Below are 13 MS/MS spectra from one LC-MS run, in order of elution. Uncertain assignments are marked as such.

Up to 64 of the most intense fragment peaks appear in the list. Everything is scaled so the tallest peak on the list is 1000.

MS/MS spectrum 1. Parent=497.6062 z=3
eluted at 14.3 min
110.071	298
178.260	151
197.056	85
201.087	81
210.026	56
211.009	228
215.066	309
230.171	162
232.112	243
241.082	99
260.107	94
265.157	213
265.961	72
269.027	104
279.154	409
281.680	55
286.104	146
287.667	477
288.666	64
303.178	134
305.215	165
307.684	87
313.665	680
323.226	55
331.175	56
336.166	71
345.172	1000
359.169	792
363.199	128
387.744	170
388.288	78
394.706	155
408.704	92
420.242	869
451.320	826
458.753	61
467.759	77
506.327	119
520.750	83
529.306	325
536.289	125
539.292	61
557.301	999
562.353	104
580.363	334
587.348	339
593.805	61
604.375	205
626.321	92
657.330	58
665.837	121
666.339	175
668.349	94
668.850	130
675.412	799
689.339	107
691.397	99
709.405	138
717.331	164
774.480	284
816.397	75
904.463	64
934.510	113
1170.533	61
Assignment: (+304.21)-DHC(+57.02)VAH(+15.99)K(+304.21)
Conf.: 90%
Precursor mass error: +0.7 ppm
Organism: Mus musculus
Neutral mass: 1489.797 Da
What each peak is: 110.07 imm(H) | 232.11 internal C(+57.02)V-CO | 260.11 internal C(+57.02)V | 279.15 b(2)++ | 305.22 cleaved tag | 359.17 b(3)++ | 387.74 y(4)++ | 408.70 b(4)++ | 420.24 b(1) | 451.32 y(1) | 467.76 y(5)++ | 520.75 b(6)++ | 529.31 a(2) | 536.29 y(6)++ | 539.29 b(2)-H2O | 557.30 b(2) | 587.35 y(2)-NH3 | 604.38 y(2) | 675.41 y(3) | 689.34 a(3) | 717.33 b(3) | 774.48 y(4) | 816.40 b(4) | 934.51 y(5)

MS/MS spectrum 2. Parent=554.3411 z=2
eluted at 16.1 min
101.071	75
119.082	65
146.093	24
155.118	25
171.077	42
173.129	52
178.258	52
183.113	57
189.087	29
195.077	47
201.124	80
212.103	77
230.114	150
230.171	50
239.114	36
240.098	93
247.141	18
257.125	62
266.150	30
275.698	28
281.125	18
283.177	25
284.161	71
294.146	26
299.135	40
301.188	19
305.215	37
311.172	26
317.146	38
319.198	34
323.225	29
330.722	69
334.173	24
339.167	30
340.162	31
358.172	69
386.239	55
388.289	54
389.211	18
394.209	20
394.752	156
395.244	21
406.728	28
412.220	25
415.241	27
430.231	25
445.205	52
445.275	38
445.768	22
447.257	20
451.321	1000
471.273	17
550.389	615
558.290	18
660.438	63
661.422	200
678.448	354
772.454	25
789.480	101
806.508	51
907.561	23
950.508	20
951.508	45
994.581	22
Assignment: ISTQQVK(+304.21)
Conf.: 99%
Precursor mass error: +5.1 ppm
Organism: Mus musculus
Neutral mass: 1106.668 Da
What each peak is: 101.07 imm(Q) | 171.08 internal ST-H2O | 173.13 a(2) | 183.11 b(2)-H2O | 189.09 internal ST | 201.12 b(2) | 212.10 internal TQ-H2O | 230.11 internal TQ | 257.13 internal QQ | 284.16 b(3)-H2O | 299.14 internal STQ-H2O | 305.22 cleaved tag | 317.15 internal STQ | 340.16 internal TQQ-H2O | 358.17 internal TQQ | 395.24 y(4)-NH3++ | 412.22 b(4)-H2O | 430.23 b(4) | 445.21 internal STQQ | 445.28 y(5)-H2O++ | 445.77 y(5)-NH3++ | 451.32 y(1) | 550.39 y(2) | 558.29 b(5) | 660.44 y(3)-H2O | 661.42 y(3)-NH3 | 678.45 y(3) | 789.48 y(4)-NH3 | 806.51 y(4) | 907.56 y(5) | 994.58 y(6)

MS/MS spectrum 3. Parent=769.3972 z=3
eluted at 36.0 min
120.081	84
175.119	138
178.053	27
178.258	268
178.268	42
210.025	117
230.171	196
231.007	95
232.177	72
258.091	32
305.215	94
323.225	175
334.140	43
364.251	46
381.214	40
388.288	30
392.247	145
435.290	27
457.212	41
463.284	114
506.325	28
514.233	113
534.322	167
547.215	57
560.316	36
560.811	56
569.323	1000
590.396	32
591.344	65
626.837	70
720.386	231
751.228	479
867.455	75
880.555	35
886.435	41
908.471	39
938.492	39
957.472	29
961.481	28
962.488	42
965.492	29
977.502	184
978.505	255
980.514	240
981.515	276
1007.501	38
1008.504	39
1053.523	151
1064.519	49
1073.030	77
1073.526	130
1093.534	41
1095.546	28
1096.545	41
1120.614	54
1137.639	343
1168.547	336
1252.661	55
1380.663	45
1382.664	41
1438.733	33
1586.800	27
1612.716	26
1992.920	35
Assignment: (+304.21)-SAAGEFADDPC(+57.02)SSVK(+304.21)R via the M+1 peak
Conf.: 99%
Organism: Mus musculus
Neutral mass: 2305.170 Da (M+1 peak)
What each peak is: 120.08 imm(F) | 175.12 y(1) | 258.09 internal PC(+57.02) | 305.22 cleaved tag | 334.14 internal GEF | 364.25 a(1) | 392.25 b(1) | 435.29 a(2) | 463.28 b(2) | 506.33 a(3) | 534.32 b(3) | 560.32 y(7)-H2O++ | 560.81 y(7)-NH3++ | 569.32 y(7)++ | 590.40 y(2)-NH3 | 591.34 b(4) | 626.84 y(8)++ | 720.39 b(5) | 867.46 b(6) | 880.56 y(5) | 886.44 y(13)++ | 938.49 b(7) | 957.47 y(15)++ | 1053.52 b(8) | 1120.61 y(7)-NH3 | 1137.64 y(7) | 1168.55 b(9) | 1252.66 y(8) | 1438.73 y(10)

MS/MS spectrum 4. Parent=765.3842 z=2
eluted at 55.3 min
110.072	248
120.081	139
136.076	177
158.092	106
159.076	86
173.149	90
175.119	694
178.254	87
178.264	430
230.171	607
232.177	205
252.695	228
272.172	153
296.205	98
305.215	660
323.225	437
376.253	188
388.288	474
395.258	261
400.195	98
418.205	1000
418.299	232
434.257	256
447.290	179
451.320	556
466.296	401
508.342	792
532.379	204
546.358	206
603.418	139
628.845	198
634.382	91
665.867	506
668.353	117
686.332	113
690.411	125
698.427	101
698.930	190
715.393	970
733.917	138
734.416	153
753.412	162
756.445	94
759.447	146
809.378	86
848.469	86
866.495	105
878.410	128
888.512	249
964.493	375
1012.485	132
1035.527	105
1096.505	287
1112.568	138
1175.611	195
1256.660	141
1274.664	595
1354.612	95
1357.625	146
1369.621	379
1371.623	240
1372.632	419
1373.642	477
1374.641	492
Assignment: (+304.21)-EAFTIMDQN(+0.98)R
Conf.: 80%
Alternative assignments: (+304.21)-EAFTIMDQ(+0.98)NR (20%)
Neutral mass: 1528.754 Da
What each peak is, assuming the first: 120.08 imm(F) | 158.09 y(1)-NH3 | 175.12 y(1) | 305.22 cleaved tag | 400.20 y(3)-H2O | 418.21 y(3) | 434.26 b(1) | 753.41 b(4) | 866.50 b(5) | 878.41 y(7) | 1096.51 y(9) | 1112.57 b(7)

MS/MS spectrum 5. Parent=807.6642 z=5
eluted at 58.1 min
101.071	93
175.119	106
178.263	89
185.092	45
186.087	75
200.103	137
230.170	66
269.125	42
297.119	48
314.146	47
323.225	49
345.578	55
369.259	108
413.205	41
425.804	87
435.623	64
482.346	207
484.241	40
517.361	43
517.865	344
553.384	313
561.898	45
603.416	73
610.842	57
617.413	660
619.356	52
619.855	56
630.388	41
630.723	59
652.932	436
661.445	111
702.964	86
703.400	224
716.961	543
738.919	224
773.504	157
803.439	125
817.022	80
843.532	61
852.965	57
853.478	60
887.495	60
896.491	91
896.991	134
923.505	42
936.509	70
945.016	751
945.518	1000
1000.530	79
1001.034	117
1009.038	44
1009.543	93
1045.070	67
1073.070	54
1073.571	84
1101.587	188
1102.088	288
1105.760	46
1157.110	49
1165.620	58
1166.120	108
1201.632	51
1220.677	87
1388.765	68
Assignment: (+304.21)-K(+304.21)ILAAQAQLSAQGGAQPSVEAPAPPRPTATQLTR via the M+1 peak
Conf.: 95%
Organism: Mus musculus
Neutral mass: 4033.285 Da (M+1 peak)
What each peak is: 101.07 imm(Q) | 175.12 y(1) | 185.09 internal PS | 186.09 internal QG | 200.10 internal AQ | 314.15 internal AQGG | 369.26 b(1)++ | 413.21 internal PSVE | 425.80 b(2)++ | 482.35 b(3)++ | 484.24 internal PSVEA | 517.87 b(4)++ | 553.38 b(5)++ | 610.84 y(11)-NH3++ | 617.41 b(6)++ | 619.36 y(11)++ | 619.86 y(11)++ isotope | 652.93 b(7)++ | 703.40 y(13)++ | 716.96 b(8)++ | 738.92 y(14)++ | 773.50 b(9)++ | 803.44 y(15)++ | 817.02 b(10)++ | 843.53 b(11)-H2O++ | 887.50 y(8) | 896.49 y(17)++ | 896.99 y(17)++ isotope | 936.51 y(18)-NH3++ | 945.02 y(18)++ | 945.52 y(18)++ isotope | 1000.53 y(30)+++ | 1009.04 y(19)++ | 1009.54 y(19)++ isotope | 1073.07 y(21)++ | 1073.57 y(21)++ isotope | 1101.59 y(22)++ | 1102.09 y(22)++ isotope | 1105.76 b(5) | 1157.11 y(23)-NH3++ | 1165.62 y(23)++ | 1166.12 y(23)++ isotope | 1220.68 y(11)-NH3 | 1388.77 y(13)-NH3

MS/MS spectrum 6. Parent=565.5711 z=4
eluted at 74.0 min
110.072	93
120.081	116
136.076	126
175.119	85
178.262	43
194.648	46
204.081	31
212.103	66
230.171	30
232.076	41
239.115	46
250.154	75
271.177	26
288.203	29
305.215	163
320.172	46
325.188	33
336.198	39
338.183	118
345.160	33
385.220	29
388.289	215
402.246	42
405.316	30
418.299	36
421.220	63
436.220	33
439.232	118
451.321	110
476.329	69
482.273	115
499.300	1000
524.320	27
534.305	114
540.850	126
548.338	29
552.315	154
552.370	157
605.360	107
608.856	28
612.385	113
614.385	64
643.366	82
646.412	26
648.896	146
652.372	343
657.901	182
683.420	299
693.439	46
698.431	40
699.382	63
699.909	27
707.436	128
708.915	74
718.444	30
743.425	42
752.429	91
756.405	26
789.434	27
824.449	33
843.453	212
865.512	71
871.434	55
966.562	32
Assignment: SLHTLFGDK(+304.21)LC(+57.02)AIPNLR
Conf.: 99%
Precursor mass error: +1.0 ppm
Organism: Mus musculus
Neutral mass: 2258.255 Da
What each peak is: 110.07 imm(H) | 120.08 imm(F) | 175.12 y(1) | 204.08 internal C(+57.02)A-CO | 212.10 internal PN | 232.08 internal C(+57.02)A | 239.12 internal HT | 250.15 y(4)++ | 271.18 y(2)-NH3 | 288.20 y(2) | 305.22 cleaved tag | 320.17 b(3)-H2O | 325.19 internal IPN | 338.18 b(3) | 345.16 internal LC(+57.02)A | 385.22 y(3)-NH3 | 402.25 y(3) | 421.22 b(4)-H2O | 436.22 b(8)++ | 439.23 b(4) | 482.27 y(4)-NH3 | 499.30 y(4) | 524.32 a(5) | 534.31 b(5)-H2O | 548.34 internal DK(+304.21) | 552.32 b(5) | 605.36 internal GDK(+304.21) | 612.39 y(5) | 643.37 b(9)-H2O++ | 652.37 b(9)++ | 683.42 y(6) | 699.38 b(6) | 699.91 b(10)-H2O++ | 708.92 b(10)++ | 718.44 internal GDK(+304.21)L | 743.43 y(10)-H2O++ | 752.43 internal FGDK(+304.21) | 756.41 b(7) | 824.45 b(12)++ | 843.45 y(7) | 871.43 b(8)

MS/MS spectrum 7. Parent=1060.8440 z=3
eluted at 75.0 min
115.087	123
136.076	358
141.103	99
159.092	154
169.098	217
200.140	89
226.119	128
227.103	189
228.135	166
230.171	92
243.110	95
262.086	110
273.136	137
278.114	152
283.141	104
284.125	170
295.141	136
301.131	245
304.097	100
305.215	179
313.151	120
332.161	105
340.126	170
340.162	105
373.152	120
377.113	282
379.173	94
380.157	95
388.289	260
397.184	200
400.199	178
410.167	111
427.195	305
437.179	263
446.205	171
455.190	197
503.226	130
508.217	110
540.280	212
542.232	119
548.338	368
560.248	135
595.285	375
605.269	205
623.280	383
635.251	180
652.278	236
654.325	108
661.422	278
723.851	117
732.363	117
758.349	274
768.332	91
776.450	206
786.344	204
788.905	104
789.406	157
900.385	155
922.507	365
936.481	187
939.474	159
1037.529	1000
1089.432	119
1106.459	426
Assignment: TC(+57.02)DIK(+304.21)DPSQNINWVVPEGGGGPAYNGM
Conf.: 90%
Precursor mass error: +3.9 ppm
Organism: Mus musculus
Neutral mass: 3179.510 Da
What each peak is: 136.08 imm(Y) | 159.09 imm(W) | 226.12 internal GPA | 262.09 b(2) | 283.14 internal GGPA | 284.13 internal PEG | 295.14 internal PSQ-H2O | 304.10 y(3)-NH3 | 305.22 cleaved tag | 313.15 internal PSQ | 332.16 internal PAY | 377.11 b(3) | 400.20 internal NWV | 427.20 internal PSQN | 446.21 internal PAYN | 455.19 internal PEGGGG | 503.23 internal PAYNG | 540.28 internal PSQNI | 635.25 y(6)-NH3 | 652.28 y(6) | 654.33 internal PSQNIN | 661.42 internal DIK(+304.21) | 723.85 b(10)-NH3++ | 732.36 b(10)++ | 776.45 internal DIK(+304.21)D | 788.91 b(11)++ | 789.41 b(11)++ isotope | 922.51 b(5) | 1037.53 b(6) | 1089.43 y(12)-NH3 | 1106.46 y(12)

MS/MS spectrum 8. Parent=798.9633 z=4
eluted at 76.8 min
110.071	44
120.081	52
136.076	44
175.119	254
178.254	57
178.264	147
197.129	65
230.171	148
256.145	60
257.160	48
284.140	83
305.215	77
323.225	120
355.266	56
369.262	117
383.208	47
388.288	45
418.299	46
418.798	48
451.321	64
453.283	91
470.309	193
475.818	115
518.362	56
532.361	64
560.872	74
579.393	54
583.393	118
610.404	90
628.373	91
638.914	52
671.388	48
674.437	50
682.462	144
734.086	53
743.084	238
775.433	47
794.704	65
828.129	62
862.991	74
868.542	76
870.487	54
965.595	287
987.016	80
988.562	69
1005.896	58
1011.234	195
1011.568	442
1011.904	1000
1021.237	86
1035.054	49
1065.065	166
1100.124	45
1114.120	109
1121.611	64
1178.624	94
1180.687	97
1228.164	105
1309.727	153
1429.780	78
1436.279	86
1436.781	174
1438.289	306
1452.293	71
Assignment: (+304.21)-K(+304.21)VNLGVGAYRTDESQPWVLPVVR via the M+1 peak
Conf.: 99%
Organism: Mus musculus
Neutral mass: 3191.824 Da (M+1 peak)
What each peak is: 136.08 imm(Y) | 175.12 y(1) | 197.13 internal PV | 256.15 internal PW-CO | 257.16 y(2)-NH3 | 284.14 internal PW | 305.22 cleaved tag | 369.26 b(1)++ | 383.21 internal PWV | 418.80 b(2)++ | 453.28 y(4)-NH3 | 470.31 y(4) | 475.82 b(3)++ | 532.36 b(4)++ | 560.87 b(5)++ | 583.39 y(5) | 610.40 b(6)++ | 628.37 b(12)+++ | 638.91 b(7)++ | 671.39 b(13)+++ | 674.44 b(8)++ | 682.46 y(6) | 743.08 b(15)+++ | 775.43 b(16)+++ | 868.54 y(7) | 870.49 b(18)+++ | 965.60 y(8) | 987.02 y(17)++ | 1065.07 y(19)++ | 1114.12 b(15)++ | 1121.61 y(20)++ | 1178.62 y(21)++ | 1180.69 y(10) | 1228.16 y(22)++ | 1309.73 y(11)

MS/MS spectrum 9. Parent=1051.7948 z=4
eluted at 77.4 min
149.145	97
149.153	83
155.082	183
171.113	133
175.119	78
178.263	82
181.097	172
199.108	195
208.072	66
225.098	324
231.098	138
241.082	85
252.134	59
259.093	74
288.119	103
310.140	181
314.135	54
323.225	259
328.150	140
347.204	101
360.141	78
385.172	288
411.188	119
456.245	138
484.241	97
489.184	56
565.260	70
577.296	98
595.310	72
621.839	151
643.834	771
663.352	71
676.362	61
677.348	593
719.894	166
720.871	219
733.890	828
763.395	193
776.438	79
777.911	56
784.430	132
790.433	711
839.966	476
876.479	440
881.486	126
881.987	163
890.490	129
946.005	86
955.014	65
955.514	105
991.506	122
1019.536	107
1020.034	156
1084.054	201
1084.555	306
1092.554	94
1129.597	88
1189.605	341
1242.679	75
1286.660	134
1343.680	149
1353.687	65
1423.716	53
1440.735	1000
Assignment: (+304.21)-SHPSAPWTGQIIVTEEEPTEGVIPGPPTDLSVTEATR via the M+1 peak
Conf.: 99%
Organism: Mus musculus
Neutral mass: 4203.150 Da (M+1 peak)
What each peak is: 155.08 internal PG | 171.11 internal PT-CO | 175.12 y(1) | 181.10 internal PT-H2O | 199.11 internal PT | 231.10 internal TE | 241.08 internal EE-H2O | 252.13 internal PGP | 259.09 internal EE | 288.12 internal TEG | 310.14 internal EPT-H2O | 314.14 internal PTD | 328.15 internal EPT | 347.20 y(3) | 360.14 internal TEE | 385.17 internal PTEG | 411.19 internal PPTD | 484.24 internal PTEGV | 489.18 internal TEEE | 565.26 internal PGPPTD | 577.30 y(5) | 595.31 y(11)++ | 643.83 y(12)++ | 676.36 y(6) | 677.35 b(10)++ | 720.87 y(14)++ | 733.89 b(11)++ | 763.40 y(7) | 784.43 b(5) | 790.43 b(12)++ | 839.97 b(13)++ | 876.48 y(8) | 881.49 b(6) | 890.49 b(14)++ | 946.01 b(15)-H2O++ | 955.01 b(15)++ | 955.51 b(15)++ isotope | 991.51 y(9) | 1019.54 b(16)++ | 1020.03 b(16)++ isotope | 1084.05 b(17)++ | 1084.56 b(17)++ isotope | 1092.55 y(10) | 1189.61 y(11) | 1286.66 y(12) | 1343.68 y(13) | 1353.69 b(10) | 1423.72 y(14)-NH3 | 1440.74 y(14)

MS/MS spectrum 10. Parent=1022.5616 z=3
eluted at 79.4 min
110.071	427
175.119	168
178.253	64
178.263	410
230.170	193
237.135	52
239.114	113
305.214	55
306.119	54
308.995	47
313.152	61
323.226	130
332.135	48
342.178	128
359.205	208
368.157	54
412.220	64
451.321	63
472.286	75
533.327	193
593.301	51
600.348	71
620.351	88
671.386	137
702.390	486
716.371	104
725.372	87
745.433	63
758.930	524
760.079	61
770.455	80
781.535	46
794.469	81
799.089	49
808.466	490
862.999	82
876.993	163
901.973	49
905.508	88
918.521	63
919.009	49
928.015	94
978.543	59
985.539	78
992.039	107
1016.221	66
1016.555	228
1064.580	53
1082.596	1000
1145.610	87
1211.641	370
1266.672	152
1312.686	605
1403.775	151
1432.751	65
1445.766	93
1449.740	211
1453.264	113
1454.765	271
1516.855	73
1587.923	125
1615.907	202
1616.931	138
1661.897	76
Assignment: (+304.21)-LDLERETIELVHTEPTNVAQLPSR via the M+1 peak
Conf.: 99%
Organism: Mus musculus
Neutral mass: 3064.663 Da (M+1 peak)
What each peak is: 110.07 imm(H) | 175.12 y(1) | 237.14 internal VH | 239.11 internal HT | 305.21 cleaved tag | 313.15 internal PTN | 342.18 y(3)-NH3 | 359.21 y(3) | 368.16 internal HTE | 412.22 internal PTNV | 472.29 y(4) | 533.33 b(2) | 600.35 y(5) | 671.39 y(6) | 702.39 b(9)++ | 716.37 y(13)-H2O++ | 725.37 y(13)++ | 758.93 b(10)++ | 770.46 y(7) | 808.47 b(11)++ | 876.99 b(12)++ | 918.52 b(13)-H2O++ | 919.01 b(13)-NH3++ | 985.54 y(9) | 992.04 b(14)++ | 1016.22 prec-H2O+++ | 1016.56 prec-NH3+++ | 1064.58 y(10)-H2O | 1082.60 y(10) | 1145.61 y(20)++ | 1211.64 y(11) | 1266.67 y(22)++ | 1312.69 y(12) | 1403.78 b(9) | 1445.77 b(23)++ | 1449.74 y(13) | 1516.86 b(10) | 1587.92 a(11) | 1615.91 b(11) | 1661.90 y(15)

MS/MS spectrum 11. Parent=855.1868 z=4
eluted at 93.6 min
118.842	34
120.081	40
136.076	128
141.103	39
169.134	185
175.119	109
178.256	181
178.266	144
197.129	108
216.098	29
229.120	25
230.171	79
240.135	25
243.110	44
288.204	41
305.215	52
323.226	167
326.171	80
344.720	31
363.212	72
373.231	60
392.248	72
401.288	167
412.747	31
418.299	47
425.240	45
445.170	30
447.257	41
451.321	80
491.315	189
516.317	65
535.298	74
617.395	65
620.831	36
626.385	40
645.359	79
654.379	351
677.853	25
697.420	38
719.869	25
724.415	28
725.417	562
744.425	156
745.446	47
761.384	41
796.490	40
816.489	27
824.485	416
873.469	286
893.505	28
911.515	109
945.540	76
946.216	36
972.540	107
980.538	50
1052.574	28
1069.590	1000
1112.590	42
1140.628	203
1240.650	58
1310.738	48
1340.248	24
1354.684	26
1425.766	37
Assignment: (+304.21)-SVYAVSSNQNTTYNGTDGLAPVEVEDLLR via the M+1 peak
Conf.: 85%
Alternative assignments: (+304.21)-SVYAVSSNQNTTYN(+0.98)GTDGLAPVEVEDLLR (10%)
Organism: Mus musculus
Neutral mass: 3416.718 Da (M+1 peak)
What each peak is, assuming the first: 136.08 imm(Y) | 169.13 internal PV-CO | 175.12 y(1) | 197.13 internal PV | 216.10 internal NT | 229.12 internal VE | 243.11 internal NQ | 288.20 y(2) | 305.22 cleaved tag | 326.17 internal PVE | 392.25 b(1) | 401.29 y(3) | 425.24 internal PVEV | 491.32 b(2) | 516.32 y(4) | 535.30 y(9)++ | 626.39 a(3) | 645.36 y(5) | 654.38 b(3) | 697.42 a(4) | 725.42 b(4) | 744.43 y(6) | 796.49 a(5) | 824.49 b(5) | 873.47 y(7) | 893.51 b(6)-H2O | 911.52 b(6) | 972.54 y(8) | 980.54 b(7)-H2O | 1052.57 y(9)-NH3 | 1069.59 y(9) | 1112.59 b(8) | 1140.63 y(10) | 1240.65 b(9) | 1310.74 y(12) | 1354.68 b(10) | 1425.77 y(13)

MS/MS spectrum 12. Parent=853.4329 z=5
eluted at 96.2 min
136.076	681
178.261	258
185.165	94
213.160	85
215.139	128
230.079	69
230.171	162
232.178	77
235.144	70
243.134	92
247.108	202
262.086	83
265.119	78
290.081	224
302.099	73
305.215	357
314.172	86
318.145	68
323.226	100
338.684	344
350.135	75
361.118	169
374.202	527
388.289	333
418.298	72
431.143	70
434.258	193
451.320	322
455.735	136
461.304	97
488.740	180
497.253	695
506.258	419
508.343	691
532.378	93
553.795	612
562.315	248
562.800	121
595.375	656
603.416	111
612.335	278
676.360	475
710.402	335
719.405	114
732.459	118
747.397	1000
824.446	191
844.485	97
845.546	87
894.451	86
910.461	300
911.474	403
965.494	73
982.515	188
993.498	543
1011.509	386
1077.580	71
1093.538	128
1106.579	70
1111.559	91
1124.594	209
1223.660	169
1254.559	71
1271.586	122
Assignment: (+304.21)-EQNAYTLVIEAVK(+304.21)TEDEGEYVC(+57.02)EASNDSGK(+304.21) via the M+2 peak
Conf.: 99%
Organism: Mus musculus
Neutral mass: 4262.128 Da (M+2 peak)
What each peak is: 136.08 imm(Y) | 185.17 internal LV-CO | 213.16 internal LV | 215.14 internal TL | 230.08 internal ND | 243.13 internal IE | 247.11 internal YT-H2O | 262.09 internal C(+57.02)E-CO | 265.12 internal YT | 290.08 internal C(+57.02)E | 302.10 internal DEG | 305.22 cleaved tag | 314.17 internal IEA | 350.14 internal GEY | 361.12 internal C(+57.02)EA | 431.14 internal EDEG | 434.26 b(1) | 451.32 y(1) | 508.34 y(2) | 532.38 internal VK(+304.21) | 562.32 b(2) | 595.38 y(3) | 603.42 internal AVK(+304.21) | 676.36 b(3) | 710.40 y(4) | 719.41 a(4) | 732.46 internal EAVK(+304.21) | 747.40 b(4) | 824.45 y(5) | 894.45 y(6)-NH3 | 910.46 b(5) | 911.47 y(6) | 965.49 y(7)-NH3 | 982.52 y(7) | 993.50 b(6)-H2O | 1011.51 b(6) | 1093.54 y(8)-H2O | 1106.58 b(7)-H2O | 1111.56 y(8) | 1124.59 b(7) | 1223.66 b(8) | 1254.56 y(9)-NH3 | 1271.59 y(9)

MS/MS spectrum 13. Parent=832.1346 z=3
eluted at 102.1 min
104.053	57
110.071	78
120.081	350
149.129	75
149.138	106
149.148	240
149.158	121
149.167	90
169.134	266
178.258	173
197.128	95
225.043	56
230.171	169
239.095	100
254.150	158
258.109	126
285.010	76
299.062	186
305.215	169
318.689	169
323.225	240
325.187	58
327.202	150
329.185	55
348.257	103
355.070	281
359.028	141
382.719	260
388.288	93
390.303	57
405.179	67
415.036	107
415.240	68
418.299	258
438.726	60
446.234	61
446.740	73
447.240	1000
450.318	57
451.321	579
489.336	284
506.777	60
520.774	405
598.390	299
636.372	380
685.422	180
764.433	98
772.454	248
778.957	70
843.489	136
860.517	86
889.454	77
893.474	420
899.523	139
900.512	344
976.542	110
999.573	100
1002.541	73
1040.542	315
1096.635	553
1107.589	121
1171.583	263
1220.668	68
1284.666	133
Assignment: (+304.21)-LAM(+15.99)QEFMILPVGASSFK(+304.21) via the M+1 peak
Conf.: 99%
Organism: Mus musculus
Neutral mass: 2493.382 Da (M+1 peak)
What each peak is: 104.05 imm(M) | 120.08 imm(F) | 169.13 internal PV-CO | 197.13 internal PV | 254.15 internal PVG | 258.11 internal QE | 305.22 cleaved tag | 325.19 internal PVGA | 390.30 a(1) | 405.18 internal QEF | 418.30 b(1) | 451.32 y(1) | 489.34 b(2) | 598.39 y(2) | 636.37 b(3) | 685.42 y(3) | 764.43 b(4) | 772.45 y(4) | 843.49 y(5) | 893.47 b(5) | 900.51 y(6) | 976.54 b(6)-CH4SO | 999.57 y(7) | 1040.54 b(6) | 1096.64 y(8) | 1107.59 b(7)-CH4SO | 1171.58 b(7) | 1220.67 b(8)-CH4SO | 1284.67 b(8)

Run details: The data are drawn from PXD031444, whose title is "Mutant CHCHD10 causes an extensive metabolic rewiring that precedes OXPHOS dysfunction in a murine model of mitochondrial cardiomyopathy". Sample source (organism): Mus musculus. Sample conditions: material: heart. Cleavage enzyme: trypsin. Mass spectrometer Orbitrap Fusion Lumos, fragmentation HCD.